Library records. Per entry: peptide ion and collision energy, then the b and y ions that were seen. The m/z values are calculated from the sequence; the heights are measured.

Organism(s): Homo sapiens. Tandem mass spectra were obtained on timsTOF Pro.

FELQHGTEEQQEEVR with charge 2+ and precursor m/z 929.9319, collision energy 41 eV
	274.187 = 61 (y2)
	277.118 = 66 (b2)
	390.202 = 85 (b3)
	403.230 = 39 (y3)
	518.261 = 84 (b4)
	655.320 = 100 (b5)
	712.341 = 16 (b6)
	788.390 = 16 (y6)
	813.389 = 84 (b7)
	942.432 = 39 (b8)
	1204.544 = 66 (y10)
	1341.603 = 15 (y11)
	1469.661 = 15 (y12)

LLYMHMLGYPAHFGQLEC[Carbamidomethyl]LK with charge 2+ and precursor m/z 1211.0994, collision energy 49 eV
	390.239 = 81 (b3)
	420.228 = 100 (y3)
	521.279 = 43 (b4)
	549.270 = 76 (y4)
	658.338 = 76 (b5)
	662.354 = 48 (y5)
	789.379 = 53 (b6)
	902.463 = 79 (b7)
	994.503 = 83 (y8)
	1122.547 = 19 (b9)
	1202.599 = 34 (y10)
	1219.600 = 38 (b10)
	1299.651 = 62 (y11)

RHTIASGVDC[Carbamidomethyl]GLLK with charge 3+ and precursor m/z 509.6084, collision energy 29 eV
	290.172 = 54 (b5^2)
	395.215 = 31 (b3)
	508.299 = 17 (b4)
	579.336 = 100 (b5)
	666.368 = 5 (b6)
	705.360 = 19 (y6)
	723.390 = 31 (b7)

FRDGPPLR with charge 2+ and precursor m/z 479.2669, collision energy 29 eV
	288.203 = 41 (y2)
	304.177 = 27 (b2)
	385.256 = 40 (y3)
	419.204 = 47 (b3)
	476.225 = 100 (b4)
	482.309 = 85 (y4)
	539.330 = 82 (y5)
	573.278 = 41 (b5)
	654.357 = 52 (y6)
	783.415 = 56 (b7)
	810.458 = 32 (y7)

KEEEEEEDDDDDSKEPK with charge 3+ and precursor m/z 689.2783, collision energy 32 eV
	244.166 = 83 (y2)
	258.145 = 62 (b2)
	352.185 = 16 (y6^2)
	373.208 = 80 (y3)
	409.698 = 47 (y7^2)
	467.212 = 54 (y8^2)
	516.230 = 50 (b4)
	582.239 = 42 (y10^2)
	588.335 = 72 (y5)
	645.273 = 36 (b5)
	646.760 = 62 (y11^2)
	703.362 = 93 (y6)
	711.281 = 14 (y12^2)
	774.315 = 34 (b6)
	775.802 = 51 (y13^2)
	818.389 = 57 (y7)
	903.358 = 30 (b7)
	911.835 = 100 (b15^2)
	933.416 = 66 (y8)
	960.361 = 46 (b16^2)
	969.366 = 28 (y16^2)
	1018.385 = 38 (b8)

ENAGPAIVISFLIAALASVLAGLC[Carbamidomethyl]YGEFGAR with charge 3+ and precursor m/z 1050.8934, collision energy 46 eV
	244.093 = 41 (b2)
	315.130 = 50 (b3)
	372.151 = 79 (b4)
	400.190 = 33 (y7^2)
	450.246 = 66 (y4)
	540.241 = 35 (b6)
	565.258 = 29 (y10^2)
	579.289 = 20 (y5)
	636.310 = 43 (y6)
	653.325 = 40 (b7)
	657.319 = 56 (y12^2)
	706.853 = 78 (y13^2)
	752.394 = 33 (b8)
	799.373 = 22 (y7)
	865.478 = 10 (b9)
	952.510 = 33 (b10)
	959.404 = 39 (y8)
	1072.488 = 34 (y9)
	1099.578 = 10 (b11)
	1129.510 = 100 (y10)
	1200.547 = 52 (y11)
	1212.662 = 63 (b12)
	1313.631 = 33 (y12)
	1325.746 = 16 (b13)
	1341.738 = 62 (y26^2)
	1499.731 = 10 (y14)
	1580.905 = 9 (b16)

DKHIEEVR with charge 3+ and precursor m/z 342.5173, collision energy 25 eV
	274.187 = 49 (y2)
	381.188 = 63 (b3)
	391.711 = 65 (y6^2)
	403.230 = 91 (y3)
	532.273 = 100 (y4)
	623.315 = 17 (b5)
	645.357 = 81 (y5)
	782.416 = 37 (y6)

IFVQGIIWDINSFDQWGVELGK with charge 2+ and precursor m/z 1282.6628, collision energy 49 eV
	204.134 = 12 (y2)
	317.218 = 26 (y3)
	360.228 = 68 (b3)
	446.261 = 100 (y4)
	488.287 = 21 (b4)
	545.308 = 72 (b5)
	545.329 = 12 (y5)
	602.351 = 96 (y6)
	658.392 = 61 (b6)
	771.476 = 11 (b7)
	788.430 = 47 (y7)
	916.489 = 27 (y8)
	957.556 = 58 (b8)
	1031.516 = 11 (y9)
	1072.583 = 11 (b9)
	1185.667 = 22 (b10)
	1299.710 = 12 (b11)
	1379.659 = 45 (y12)
	1607.770 = 24 (y14)

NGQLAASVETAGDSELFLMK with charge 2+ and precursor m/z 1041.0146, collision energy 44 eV
	278.153 = 80 (y2)
	300.130 = 57 (b3)
	391.237 = 43 (y3)
	413.214 = 27 (b4)
	484.251 = 100 (b5)
	538.306 = 49 (y4)
	555.289 = 48 (b6)
	642.321 = 32 (b7)
	651.390 = 11 (y5)
	741.389 = 14 (b8)
	870.432 = 50 (b9)
	971.479 = 23 (b10)
	982.491 = 24 (y8)
	1039.513 = 30 (y9)
	1042.516 = 54 (b11)
	1110.550 = 44 (y10)
	1211.598 = 24 (y11)
	1340.640 = 22 (y12)
	1526.741 = 23 (y14)
	1597.778 = 11 (y15)
	1668.815 = 50 (y16)

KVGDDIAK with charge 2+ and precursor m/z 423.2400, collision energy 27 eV
	218.150 = 10 (y2)
	331.234 = 8 (y3)
	400.219 = 21 (b4)
	446.261 = 17 (y4)
	515.246 = 43 (b5)
	561.288 = 13 (y5)
	618.309 = 90 (y6)
	628.330 = 23 (b6)
	699.367 = 16 (b7)
	717.378 = 100 (y7)